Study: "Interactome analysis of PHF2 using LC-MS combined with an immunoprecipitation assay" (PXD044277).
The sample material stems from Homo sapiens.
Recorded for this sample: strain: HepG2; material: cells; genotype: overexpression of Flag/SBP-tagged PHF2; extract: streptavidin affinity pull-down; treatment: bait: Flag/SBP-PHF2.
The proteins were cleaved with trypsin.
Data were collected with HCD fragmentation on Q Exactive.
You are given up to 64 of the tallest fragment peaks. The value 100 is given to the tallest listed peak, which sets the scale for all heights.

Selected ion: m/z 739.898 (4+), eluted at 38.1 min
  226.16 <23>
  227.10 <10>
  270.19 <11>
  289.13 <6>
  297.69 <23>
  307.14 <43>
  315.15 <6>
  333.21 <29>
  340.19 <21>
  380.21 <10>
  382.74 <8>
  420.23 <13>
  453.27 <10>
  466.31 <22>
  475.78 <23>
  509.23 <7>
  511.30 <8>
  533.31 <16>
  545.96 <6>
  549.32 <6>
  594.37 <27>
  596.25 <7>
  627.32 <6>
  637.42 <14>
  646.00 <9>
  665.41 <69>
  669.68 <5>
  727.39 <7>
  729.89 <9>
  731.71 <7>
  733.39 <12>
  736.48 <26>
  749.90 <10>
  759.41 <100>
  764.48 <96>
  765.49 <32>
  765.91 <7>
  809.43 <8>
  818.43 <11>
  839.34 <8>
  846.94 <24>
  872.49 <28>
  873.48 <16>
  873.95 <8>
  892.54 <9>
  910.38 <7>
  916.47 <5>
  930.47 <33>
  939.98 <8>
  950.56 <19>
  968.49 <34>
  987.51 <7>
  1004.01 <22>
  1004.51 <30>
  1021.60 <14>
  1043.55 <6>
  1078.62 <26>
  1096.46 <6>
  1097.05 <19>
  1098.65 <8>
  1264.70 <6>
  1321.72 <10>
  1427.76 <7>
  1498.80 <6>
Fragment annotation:
| m/z | ion |
|---|---|
| 226.16 | int PK |
| 227.10 | int PE |
| 270.19 | b2 |
| 289.13 | y2-H2O |
| 297.69 | b5++ |
| 307.14 | y2 |
| 315.15 | int WAG |
| 333.21 | b6++ |
| 340.19 | int LPE |
| 380.21 | y6++ |
| 382.74 | b7++ |
| 420.23 | y3 |
| 453.27 | int LPEL |
| 466.31 | b4 |
| 475.78 | b8++ |
| 511.30 | b9++ |
| 533.31 | y4 |
| 545.96 | y14+++ |
| 549.32 | y9++ |
| 594.37 | b5 |
| 637.42 | a6 |
| 646.00 | y17+++ |
| 665.41 | b6 |
| 669.68 | y18+++ |
| 729.89 | b13++ |
| 731.71 | y19+++ |
| 733.39 | b20+++ |
| 736.48 | a7 |
| 749.90 | y13++ |
| 759.41 | y6 |
| 764.48 | b7 |
| 809.43 | y14-H2O++ |
| 818.43 | y14++ |
| 846.94 | y15++ |
| 872.49 | y7 |
| 930.47 | b17++ |
| 939.98 | y16++ |
| 950.56 | b8 |
| 968.49 | y17++ |
| 1004.01 | y18++ |
| 1004.51 | y18++ M+1 |
| 1021.60 | b9 |
| 1078.62 | b10 |
| 1097.05 | y19++ |
| 1264.70 | b11 |
| 1321.72 | b12 |
| 1427.76 | y12 |
| 1498.80 | y13 |
Proposed sequence: RIPVQAVWAGWGHASENPKLPELLC[+57.0215]K (prob. 99%)
PTMs: carbamidomethylation on C25
Formula: C135H210N38O35S
Calculated monoisotopic mass: 2955.5542 Da
Taxon: Homo sapiens
Measured neutral mass: 2955.563 Da